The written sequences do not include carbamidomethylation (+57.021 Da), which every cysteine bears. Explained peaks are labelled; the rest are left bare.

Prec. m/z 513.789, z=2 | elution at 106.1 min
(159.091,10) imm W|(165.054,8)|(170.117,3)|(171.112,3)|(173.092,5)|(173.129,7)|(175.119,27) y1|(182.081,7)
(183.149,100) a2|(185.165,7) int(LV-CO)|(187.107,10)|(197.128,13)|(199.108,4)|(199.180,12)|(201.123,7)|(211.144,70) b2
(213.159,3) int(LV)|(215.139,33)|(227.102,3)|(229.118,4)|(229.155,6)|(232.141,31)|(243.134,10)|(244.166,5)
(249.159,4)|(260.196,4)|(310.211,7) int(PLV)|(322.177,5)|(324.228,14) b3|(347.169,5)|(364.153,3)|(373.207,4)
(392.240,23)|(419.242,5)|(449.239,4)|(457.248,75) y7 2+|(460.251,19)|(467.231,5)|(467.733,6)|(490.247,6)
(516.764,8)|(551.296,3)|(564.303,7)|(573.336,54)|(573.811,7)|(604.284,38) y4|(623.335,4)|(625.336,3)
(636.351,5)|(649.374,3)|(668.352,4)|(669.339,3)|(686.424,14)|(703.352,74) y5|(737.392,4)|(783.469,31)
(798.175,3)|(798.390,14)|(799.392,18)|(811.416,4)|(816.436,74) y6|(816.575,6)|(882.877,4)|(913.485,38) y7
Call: LPLVNWER [0.99]
Modifications: none | Elemental formula: C48H75N13O12 | Intensity explained: 54% | Backbone bonds with an ion: 5 of 7 | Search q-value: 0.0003 | Protein match: Valine--tRNA ligase (valS, O67411) | Protein's organism: Aquifex aeolicus | Residues the ladder does not order: N5-E7

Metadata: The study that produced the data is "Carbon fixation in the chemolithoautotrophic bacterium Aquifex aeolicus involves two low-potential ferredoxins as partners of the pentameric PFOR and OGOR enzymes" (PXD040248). Organism(s): Aquifex aeolicus. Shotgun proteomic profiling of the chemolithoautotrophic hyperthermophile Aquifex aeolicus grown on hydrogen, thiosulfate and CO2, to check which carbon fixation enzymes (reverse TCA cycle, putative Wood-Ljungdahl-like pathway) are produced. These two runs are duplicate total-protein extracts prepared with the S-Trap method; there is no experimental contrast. Conditions of this sample: strain: VF5; material: cells; medium: SME mineral medium with thiosulfate under H2/CO2; time: late exponential phase; extract: total protein extract (5% SDS), S-Trap digestion. Digestion of the proteins employed trypsin. MS2 spectra: HCD, acquired on Q Exactive.